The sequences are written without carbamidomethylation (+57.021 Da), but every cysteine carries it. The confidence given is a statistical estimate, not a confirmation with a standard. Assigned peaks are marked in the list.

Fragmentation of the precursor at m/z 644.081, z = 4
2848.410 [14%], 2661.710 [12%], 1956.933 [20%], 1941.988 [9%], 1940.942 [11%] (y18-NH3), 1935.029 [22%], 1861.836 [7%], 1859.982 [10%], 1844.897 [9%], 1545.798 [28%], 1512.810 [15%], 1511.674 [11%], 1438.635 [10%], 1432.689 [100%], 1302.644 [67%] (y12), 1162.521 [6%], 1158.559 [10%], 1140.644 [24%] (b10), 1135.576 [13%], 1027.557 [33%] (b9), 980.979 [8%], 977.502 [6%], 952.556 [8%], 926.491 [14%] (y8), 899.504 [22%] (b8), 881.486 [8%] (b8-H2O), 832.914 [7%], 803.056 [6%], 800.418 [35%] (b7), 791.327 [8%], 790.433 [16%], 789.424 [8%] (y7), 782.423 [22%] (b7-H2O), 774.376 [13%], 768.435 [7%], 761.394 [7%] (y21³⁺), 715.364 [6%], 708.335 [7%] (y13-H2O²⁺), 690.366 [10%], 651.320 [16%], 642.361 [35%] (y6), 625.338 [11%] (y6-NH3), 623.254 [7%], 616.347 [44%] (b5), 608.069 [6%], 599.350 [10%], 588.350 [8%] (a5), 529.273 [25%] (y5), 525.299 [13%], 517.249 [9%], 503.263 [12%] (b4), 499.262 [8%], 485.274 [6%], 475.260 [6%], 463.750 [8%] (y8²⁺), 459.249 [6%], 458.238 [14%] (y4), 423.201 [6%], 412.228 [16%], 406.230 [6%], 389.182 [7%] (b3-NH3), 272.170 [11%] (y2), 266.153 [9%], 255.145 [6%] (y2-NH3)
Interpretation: KYNPIPSVQLMGN[+0.9840]GFHFLAGEPR
Chance of being right: 0.50
Close rivals: KYNPIPSVQLMGNGFHFLAGEPR isolated at M+1 0.45
Observed mass: 2572.295 Da

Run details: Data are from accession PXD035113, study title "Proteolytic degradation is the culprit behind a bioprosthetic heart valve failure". The sample originates from Homo sapiens. Proteins were digested with trypsin. Instrument: maXis.